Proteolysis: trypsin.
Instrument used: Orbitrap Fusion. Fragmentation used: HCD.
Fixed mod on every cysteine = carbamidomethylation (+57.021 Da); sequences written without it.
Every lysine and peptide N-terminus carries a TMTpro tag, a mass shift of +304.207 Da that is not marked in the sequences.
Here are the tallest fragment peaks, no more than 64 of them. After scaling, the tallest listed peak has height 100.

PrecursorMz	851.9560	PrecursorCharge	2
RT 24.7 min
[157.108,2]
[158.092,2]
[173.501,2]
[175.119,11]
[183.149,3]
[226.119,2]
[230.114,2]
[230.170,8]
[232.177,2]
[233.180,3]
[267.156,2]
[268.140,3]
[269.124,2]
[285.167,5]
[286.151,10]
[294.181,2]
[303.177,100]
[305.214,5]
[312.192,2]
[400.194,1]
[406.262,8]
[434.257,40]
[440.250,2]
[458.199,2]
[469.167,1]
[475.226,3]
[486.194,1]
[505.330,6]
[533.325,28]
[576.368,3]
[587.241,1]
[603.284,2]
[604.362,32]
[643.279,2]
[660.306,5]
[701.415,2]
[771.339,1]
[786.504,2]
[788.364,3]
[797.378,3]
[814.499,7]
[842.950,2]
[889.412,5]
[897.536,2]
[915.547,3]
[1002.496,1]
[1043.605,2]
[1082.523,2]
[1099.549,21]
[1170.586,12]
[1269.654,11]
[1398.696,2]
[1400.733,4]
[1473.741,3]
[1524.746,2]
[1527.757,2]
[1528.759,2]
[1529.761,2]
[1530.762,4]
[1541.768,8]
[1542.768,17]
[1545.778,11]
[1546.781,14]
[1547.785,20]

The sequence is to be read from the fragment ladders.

The precursor sits at m/z 851.9560 with charge 2+, so the neutral mass is 1701.897 Da.

y-ion series, C-terminus onward, starting at 19.018 (water plus a proton):
y1 175.119: +156.101 = R
y2 303.177: +128.058 = Q
y4 475.226: +172.049 = a gap, perhaps D + G
y5 603.284: +128.058 = Q
y6 660.306: +57.022 = G
y7 788.364: +128.058 = Q
y8 889.412: +101.048 = T
y9 1002.496: +113.084 = L/I
y10 1099.549: +97.053 = P
y11 1170.586: +71.037 = A
y12 1269.654: +99.068 = V
Last y ion to MH+: 433.25 = E with the terminal +304.21

b series read N-terminus first; origin at a proton (1.007):
b1 434.257: +433.250 = E with the terminal +304.21
b2 533.325: +99.068 = V
b3 604.362: +71.037 = A
b4 701.415: +97.053 = P
b5 814.499: +113.084 = L/I
b6 915.547: +101.048 = T
b7 1043.605: +128.058 = Q
b 1400.733: +357.128 = a stretch of undetermined residues
Mass difference, last b ion to MH+ minus H2O: 284.16 = a gap, perhaps Q + R

Result: EVAPLTQGQ<gap 172.049>QR, incomplete where a mass is shown. L = Leu or Ile.

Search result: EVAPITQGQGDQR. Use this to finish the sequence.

Gap 172.049 -> GD (172.048)
Peptide mass: 1701.897 Da (calculated).

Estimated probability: 99%
Annotation: y1 (175.12), y2 (303.18), y4 (475.23), y5 (603.28), y6 (660.31), y7 (788.36), y8 (889.41), y9 (1002.50), y10 (1099.55), y11 (1170.59), y12 (1269.65), b1 (434.26), b2 (533.33), b3 (604.36), b4 (701.42), b5 (814.50), b6 (915.55), b7 (1043.61), b11 (1400.73), y1-H2O (157.11), y1-NH3 (158.09), y2-H2O (285.17), y2-NH3 (286.15), y3-H2O (400.19), y4-NH3 (458.20), y6-NH3 (643.28), y7-NH3 (771.34), y10-NH3 (1082.52), b6-H2O (897.54), a1 (406.26), a2 (505.33), a3 (576.37), a5 (786.50), precursor-H2O(2+) (842.95), int TQ (230.11), int PIT-H2O (294.18), int PIT (312.19), int PITQ (440.25), cleaved tag (305.21)